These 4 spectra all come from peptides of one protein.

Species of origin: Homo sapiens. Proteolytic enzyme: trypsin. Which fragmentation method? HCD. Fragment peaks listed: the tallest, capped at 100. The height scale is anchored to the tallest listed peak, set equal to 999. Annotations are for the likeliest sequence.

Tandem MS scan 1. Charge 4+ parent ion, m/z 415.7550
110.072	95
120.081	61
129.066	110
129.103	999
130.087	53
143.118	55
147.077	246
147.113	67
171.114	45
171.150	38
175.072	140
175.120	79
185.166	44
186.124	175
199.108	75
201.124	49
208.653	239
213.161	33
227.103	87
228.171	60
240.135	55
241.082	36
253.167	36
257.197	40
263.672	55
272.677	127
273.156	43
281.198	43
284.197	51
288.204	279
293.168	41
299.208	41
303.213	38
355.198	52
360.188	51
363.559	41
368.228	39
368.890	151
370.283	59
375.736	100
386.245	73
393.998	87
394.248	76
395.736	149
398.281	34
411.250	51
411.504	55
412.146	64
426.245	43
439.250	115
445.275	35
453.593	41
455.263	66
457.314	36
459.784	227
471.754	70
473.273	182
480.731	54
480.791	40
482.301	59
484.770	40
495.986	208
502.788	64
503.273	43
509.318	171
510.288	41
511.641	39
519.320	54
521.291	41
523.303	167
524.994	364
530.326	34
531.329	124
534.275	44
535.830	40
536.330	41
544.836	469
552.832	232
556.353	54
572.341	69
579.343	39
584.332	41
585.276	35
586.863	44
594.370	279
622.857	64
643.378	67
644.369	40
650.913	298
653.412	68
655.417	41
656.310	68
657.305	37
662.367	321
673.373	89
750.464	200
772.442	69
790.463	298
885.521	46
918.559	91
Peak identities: 147.11 (y1 +K) | 303.21 (y2 +R) | 208.65 (y3(2+) +L) | 531.33 (y4 +D) | 662.37 (y5 +M) | 790.46 (y6 +K) | 395.74 (y6(2+)) | 918.56 (y7 +K) | 459.78 (y7(2+)) | 509.32 (y8(2+) +V) | 544.84 (y9(2+) +A) | 363.56 (y9(3+)) | 594.37 (y10(2+) +V) | 650.91 (y11(2+) +L) | 495.99 (y13(3+) +GK) | 524.99 (y14(3+) +S) | 394.00 (y14(4+)) | 175.07 (b2 +SS) | 360.19 (b4 +GK) | 473.27 (b5 +L) | 572.34 (b6 +V) | 643.38 (b7 +A) | 622.86 (b12(2+)) | 129.10 (y1-18) | 130.09 (y1-17) | 535.83 (y9-18(2+)) | 455.26 (b5-18) | 147.08 (a2) | 411.25 (parent-18(4+)) | 143.12 (int VA-28) | 171.11 (int VA) | 185.17 (int LV-28) | 186.12 (int GK) | 213.16 (int LV) | 228.17 (int VK) | 257.20 (int KK) | 273.16 (int SGK) | 284.20 (int LVA) | 299.21 (int GKL) | 398.28 (int GKLV) | 394.25 (y14(4+) isotope) | 411.50 (parent-18(4+) isotope) | 536.33 (y9-18(2+) isotope)
Shortlist:
  SSGKLVAVKKMDLRK	99%

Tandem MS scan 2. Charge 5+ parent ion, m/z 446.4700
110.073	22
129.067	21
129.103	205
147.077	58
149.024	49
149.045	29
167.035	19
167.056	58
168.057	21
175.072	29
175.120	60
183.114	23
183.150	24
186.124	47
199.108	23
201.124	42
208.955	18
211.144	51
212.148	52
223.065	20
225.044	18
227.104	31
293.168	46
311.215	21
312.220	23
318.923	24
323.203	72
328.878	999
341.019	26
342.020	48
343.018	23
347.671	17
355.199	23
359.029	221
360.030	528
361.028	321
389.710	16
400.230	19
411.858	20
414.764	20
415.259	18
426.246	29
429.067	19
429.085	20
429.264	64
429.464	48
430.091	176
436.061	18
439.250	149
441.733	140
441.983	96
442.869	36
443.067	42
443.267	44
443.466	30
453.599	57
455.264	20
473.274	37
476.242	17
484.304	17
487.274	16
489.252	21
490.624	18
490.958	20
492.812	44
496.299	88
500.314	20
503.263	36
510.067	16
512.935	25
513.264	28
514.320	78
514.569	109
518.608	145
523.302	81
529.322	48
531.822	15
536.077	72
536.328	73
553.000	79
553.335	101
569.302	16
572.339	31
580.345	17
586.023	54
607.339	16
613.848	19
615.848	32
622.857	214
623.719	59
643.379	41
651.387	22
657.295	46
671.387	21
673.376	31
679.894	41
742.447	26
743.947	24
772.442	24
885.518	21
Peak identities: 175.12 (y1 +R) | 492.81 (y7(2+)) | 328.88 (y7(3+)) | 615.85 (y9(2+) +MD) | 679.89 (y10(2+) +K) | 453.60 (y10(3+)) | 743.95 (y11(2+) +K) | 496.30 (y11(3+)) | 529.32 (y12(3+) +V) | 553.00 (y13(3+) +A) | 586.02 (y14(3+) +V) | 623.72 (y15(3+) +L) | 429.07 (y18(5+) +SGK) | 175.07 (b2 +SS) | 473.27 (b5 +GKL) | 572.34 (b6 +V) | 643.38 (b7 +A) | 742.45 (b8 +V) | 622.86 (b12(2+)) | 885.52 (b16(2+)) | 484.30 (y7-17(2+)) | 607.34 (y9-17(2+)) | 671.39 (y10-17(2+)) | 455.26 (b5-18) | 613.85 (b12-18(2+)) | 147.08 (a2) | 442.87 (parent-18(5+)) | 443.07 (parent-17(5+)) | 503.26 (int KKMD) | 443.27 (parent-17(5+) isotope) | 443.47 (parent-17(5+) 2nd isotope) | 553.34 (y13(3+) isotope)
Shortlist:
  SSGKLVAVKKMDLRKQQRR	99%

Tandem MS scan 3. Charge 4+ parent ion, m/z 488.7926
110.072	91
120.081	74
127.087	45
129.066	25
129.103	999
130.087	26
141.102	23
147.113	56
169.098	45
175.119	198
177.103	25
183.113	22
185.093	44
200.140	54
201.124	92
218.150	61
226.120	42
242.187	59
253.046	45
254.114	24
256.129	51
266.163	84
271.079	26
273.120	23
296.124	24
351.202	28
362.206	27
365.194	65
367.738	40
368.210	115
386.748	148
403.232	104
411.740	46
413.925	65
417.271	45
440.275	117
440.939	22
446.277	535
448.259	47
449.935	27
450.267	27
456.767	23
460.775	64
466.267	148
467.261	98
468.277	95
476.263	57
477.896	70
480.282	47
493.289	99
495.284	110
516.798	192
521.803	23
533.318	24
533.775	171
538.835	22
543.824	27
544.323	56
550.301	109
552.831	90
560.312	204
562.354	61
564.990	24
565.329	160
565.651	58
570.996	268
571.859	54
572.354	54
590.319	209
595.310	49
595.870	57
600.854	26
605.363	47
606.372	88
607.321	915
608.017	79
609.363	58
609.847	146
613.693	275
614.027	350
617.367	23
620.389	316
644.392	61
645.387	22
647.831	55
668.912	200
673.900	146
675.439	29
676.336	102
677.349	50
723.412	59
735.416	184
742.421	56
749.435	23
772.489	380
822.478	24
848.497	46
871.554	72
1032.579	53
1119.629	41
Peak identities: 175.12 (y1 +R) | 403.23 (y3 +LD) | 550.30 (y4 +F) | 607.32 (y5 +G) | 735.42 (y6 +K) | 368.21 (y6(2+)) | 848.50 (y7 +L) | 468.28 (y8(2+) +S) | 1032.58 (y9 +P) | 516.80 (y9(2+)) | 1119.63 (y10 +S) | 560.31 (y10(2+)) | 609.85 (y11(2+) +V) | 673.90 (y12(2+) +K) | 742.42 (y13(2+) +H) | 495.28 (y13(3+)) | 571.00 (y15(3+) +NL) | 613.69 (y16(3+) +K) | 242.19 (b2 +LK) | 606.37 (b5 +NLH) | 367.74 (b6(2+) +K) | 417.27 (b7(2+) +V) | 552.83 (b10(2+) +SPS) | 609.36 (b11(2+) +L) | 273.12 (y2-17) | 543.82 (b10-18(2+)) | 544.32 (b10-17(2+)) | 600.85 (b11-17(2+)) | 365.19 (int NLH) | 446.28 (int LKGF) | 493.29 (int KNLH) | 110.07 (Imm-H) | 120.08 (Imm-F) | 614.03 (y16(3+) isotope)
Shortlist:
  LKNLHKVSPSLKGFLDR	99%

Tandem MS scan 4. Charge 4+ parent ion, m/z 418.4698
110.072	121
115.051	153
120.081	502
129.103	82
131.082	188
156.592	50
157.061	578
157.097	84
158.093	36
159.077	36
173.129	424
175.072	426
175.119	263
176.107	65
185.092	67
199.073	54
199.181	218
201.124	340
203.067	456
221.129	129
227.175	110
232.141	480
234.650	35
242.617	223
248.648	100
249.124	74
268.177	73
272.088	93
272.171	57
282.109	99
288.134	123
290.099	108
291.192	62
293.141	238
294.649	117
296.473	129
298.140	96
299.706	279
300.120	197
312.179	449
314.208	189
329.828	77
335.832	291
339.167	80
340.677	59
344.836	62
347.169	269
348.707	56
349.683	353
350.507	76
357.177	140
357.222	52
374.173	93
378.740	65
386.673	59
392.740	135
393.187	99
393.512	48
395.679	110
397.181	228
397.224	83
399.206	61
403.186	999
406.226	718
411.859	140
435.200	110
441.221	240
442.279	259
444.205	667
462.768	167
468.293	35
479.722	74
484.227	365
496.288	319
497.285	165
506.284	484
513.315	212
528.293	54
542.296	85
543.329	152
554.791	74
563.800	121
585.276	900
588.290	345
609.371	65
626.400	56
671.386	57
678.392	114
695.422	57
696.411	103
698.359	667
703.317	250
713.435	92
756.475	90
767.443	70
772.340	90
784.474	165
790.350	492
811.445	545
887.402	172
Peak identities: 175.12 (y1 +R) | 312.18 (y2 +H) | 156.59 (y2(2+)) | 441.22 (y3 +E) | 588.29 (y4 +F) | 294.65 (y4(2+)) | 703.32 (y5 +N(deam)) | 790.35 (y6 +S) | 395.68 (y6(2+)) | 887.40 (y7 +P) | 444.21 (y7(2+)) | 296.47 (y7(3+)) | 479.72 (y8(2+) +A) | 513.32 (b4) | 626.40 (b5 +I) | 713.44 (b6 +S) | 357.22 (b6(2+)) | 784.47 (b7 +A) | 392.74 (b7(2+)) | 542.30 (b10(2+) +PSN(deam)) | 158.09 (y1-17) | 772.34 (y6-18) | 386.67 (y6-18(2+)) | 435.20 (y7-18(2+)) | 268.18 (b2-17) | 496.29 (b4-17) | 248.65 (b4-17(2+)) | 609.37 (b5-17) | 695.42 (b6-18) | 696.41 (b6-17) | 348.71 (b6-17(2+)) | 767.44 (b7-17) | 756.48 (a7) | 282.11 (int PSN(deam)-18) | 300.12 (int PSN(deam)) | 110.07 (Imm-H) | 120.08 (Imm-F)
Shortlist:
  KRVEISAPSN(deam)FEHR	99%

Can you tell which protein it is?
Serine/threonine-protein kinase PAK 4 (PAK4, O96013).

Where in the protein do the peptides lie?
KRVEISAPSNFEHR (7-20), SSGKLVAVKKMDLRK (342-356), SSGKLVAVKKMDLRKQQRR (342-360), LKNLHKVSPSLKGFLDR (535-551).

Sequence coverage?
Coverage by residue: 50 of 591 (8%).